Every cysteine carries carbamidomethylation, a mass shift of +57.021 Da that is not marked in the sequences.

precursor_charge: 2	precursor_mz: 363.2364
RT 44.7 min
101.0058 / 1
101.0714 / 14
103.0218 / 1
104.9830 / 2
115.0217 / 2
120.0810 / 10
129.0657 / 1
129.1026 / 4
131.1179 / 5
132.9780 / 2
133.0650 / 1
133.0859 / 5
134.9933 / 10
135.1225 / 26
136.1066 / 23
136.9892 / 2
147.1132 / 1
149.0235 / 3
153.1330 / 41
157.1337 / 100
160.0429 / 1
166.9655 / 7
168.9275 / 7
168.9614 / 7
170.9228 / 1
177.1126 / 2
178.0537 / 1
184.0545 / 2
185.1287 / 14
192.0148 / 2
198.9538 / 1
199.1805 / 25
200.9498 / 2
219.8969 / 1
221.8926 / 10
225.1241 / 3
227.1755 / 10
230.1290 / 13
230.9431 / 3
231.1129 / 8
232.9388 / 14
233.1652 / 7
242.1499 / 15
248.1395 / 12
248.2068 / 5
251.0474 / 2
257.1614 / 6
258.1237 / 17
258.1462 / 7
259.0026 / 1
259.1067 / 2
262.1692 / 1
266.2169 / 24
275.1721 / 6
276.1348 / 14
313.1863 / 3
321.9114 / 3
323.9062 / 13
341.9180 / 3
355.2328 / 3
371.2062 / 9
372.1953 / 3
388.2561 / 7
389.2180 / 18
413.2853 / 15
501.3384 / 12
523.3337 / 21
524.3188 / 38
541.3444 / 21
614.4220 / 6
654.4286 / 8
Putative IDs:
  GLAAFLK[+6.0201] - 95%
Modified residues: a heavy SILAC label on K7 | Chemical formula: C29[13C]6H58N8O8 | Theoretical neutral mass: 724.4579 Da | Share of listed intensity explained: 23% | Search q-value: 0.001 | Protein: Splicing factor 3B subunit 1 (Sf3b1, Q99NB9) | Taxon: Mus musculus | Neutral mass: 724.458 Da
Explained peaks:
imm. F 120.0810
y1-18 135.1225
y1-17 136.1066
y1 153.1330
b3 242.1499
y2-18 248.2068
y2 266.2169
b4 313.1863
y3 413.2853

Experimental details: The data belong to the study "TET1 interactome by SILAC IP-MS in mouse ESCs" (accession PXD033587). The sample was taken from Mus musculus. Recorded for this sample: material: embryonic stem cells; silac mix: Tet1 FLAG IP (light) vs empty vector IP (heavy). Cleaved with trypsin. For these measurements the instrument was LTQ Orbitrap Velos and fragmentation was done by HCD.